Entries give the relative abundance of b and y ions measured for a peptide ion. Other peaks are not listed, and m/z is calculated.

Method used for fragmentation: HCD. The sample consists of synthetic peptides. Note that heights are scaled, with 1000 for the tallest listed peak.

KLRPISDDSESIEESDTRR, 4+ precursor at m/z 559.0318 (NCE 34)
175.119|190 y(1)
216.638|310 y(3)²⁺
274.151|20 y(4)²⁺
304.716|20 b(5)²⁺
317.667|150 y(5)²⁺
348.232|30 b(6)²⁺
382.188|160 y(6)²⁺
398.287|40 b(3)
405.745|50 b(7)²⁺
432.268|110 y(3)
446.710|290 y(7)²⁺
463.259|80 b(8)²⁺
503.252|210 y(8)²⁺
506.775|50 b(9)²⁺
546.768|1000 y(9)²⁺
571.296|30 b(10)²⁺
608.424|30 b(5)
611.289|330 y(10)²⁺
612.613|30 y(16)³⁺
614.812|40 b(11)²⁺
634.327|30 y(5)
654.805|560 y(11)²⁺
664.647|220 y(17)³⁺
702.342|970 y(18)³⁺
712.318|300 y(12)²⁺
763.369|30 y(6)
769.832|160 y(13)²⁺
810.483|40 b(7)
813.348|180 y(14)²⁺
892.412|30 y(7)
918.416|110 y(16)²⁺
925.510|50 b(8)
1012.542|20 b(9)
1141.585|20 b(10)
1228.617|20 b(11)

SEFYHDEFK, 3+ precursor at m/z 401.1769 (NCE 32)
147.113|630 y(1)
217.082|490 b(2)
294.181|770 y(2)
338.158|820 y(5)²⁺
419.690|450 y(6)²⁺
423.224|200 y(3)
493.224|160 y(7)²⁺
538.251|700 y(4)
664.273|130 b(5)
675.310|1000 y(5)
838.373|340 y(6)

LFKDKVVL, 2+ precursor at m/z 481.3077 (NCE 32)
132.102|470 y(1)
231.170|520 y(2)
261.160|340 b(2)
316.692|20 b(5)²⁺
330.239|10 y(3)
351.231|330 y(6)²⁺
366.226|220 b(6)²⁺
389.255|50 b(3)
415.760|360 b(7)²⁺
424.766|670 y(7)²⁺
458.334|120 y(4)
504.282|190 b(4)
573.361|340 y(5)
632.377|190 b(5)
701.456|1000 y(6)
731.445|460 b(6)
830.513|200 b(7)
848.524|290 y(7)

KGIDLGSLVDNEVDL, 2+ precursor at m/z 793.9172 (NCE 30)
132.102|110 y(1)
247.129|650 y(2)
299.208|80 b(3)
346.197|120 y(3)
392.732|20 b(8)²⁺
414.235|130 b(4)
442.266|110 b(9)²⁺
499.779|70 b(10)²⁺
527.319|230 b(5)
556.801|170 b(11)²⁺
584.340|100 b(6)
621.322|1000 b(12)²⁺
671.372|180 b(7)
728.370|30 b(14)²⁺
784.456|510 b(8)
883.525|820 b(9)
998.552|540 b(10)
1112.595|300 b(11)
1241.637|730 b(12)
1340.706|170 b(13)
1455.733|30 b(14)

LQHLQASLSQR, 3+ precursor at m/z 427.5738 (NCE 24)
175.119|60 y(1)
195.608|40 y(3)²⁺
242.150|50 b(2)
252.150|70 y(4)²⁺
295.666|40 y(5)²⁺
303.178|90 y(2)
310.679|140 b(5)²⁺
331.185|10 y(6)²⁺
346.198|60 b(6)²⁺
379.209|170 b(3)
389.714|80 b(7)²⁺
390.210|1000 y(3)
446.256|10 b(8)²⁺
492.293|80 b(4)
503.294|500 y(4)
520.286|90 y(9)²⁺
584.315|110 y(10)²⁺
590.326|430 y(5)
620.352|110 b(5)
661.363|300 y(6)
691.389|100 b(6)
778.421|110 b(7)
789.421|40 y(7)
902.505|30 y(8)

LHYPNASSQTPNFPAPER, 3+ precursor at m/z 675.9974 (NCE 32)
175.119|150 y(1)
251.150|400 b(2)
285.156|120 y(5)²⁺
313.158|30 b(5)²⁺
348.677|30 b(6)²⁺
358.690|20 y(6)²⁺
392.193|30 b(7)²⁺
401.214|170 y(3)
414.214|400 b(3)
435.709|20 b(8)²⁺
464.238|130 y(8)²⁺
472.251|130 y(4)
499.738|20 b(9)²⁺
514.762|30 y(9)²⁺
550.262|30 b(10)²⁺
569.304|1000 y(5)
625.309|60 b(5)
696.346|110 b(6)
716.373|190 y(6)
783.378|50 b(7)
813.389|20 b(15)²⁺
830.416|140 y(7)
870.410|50 b(8)
927.468|820 y(8)
998.469|70 b(9)
1028.516|100 y(9)
1099.517|80 b(10)
1310.612|20 b(12)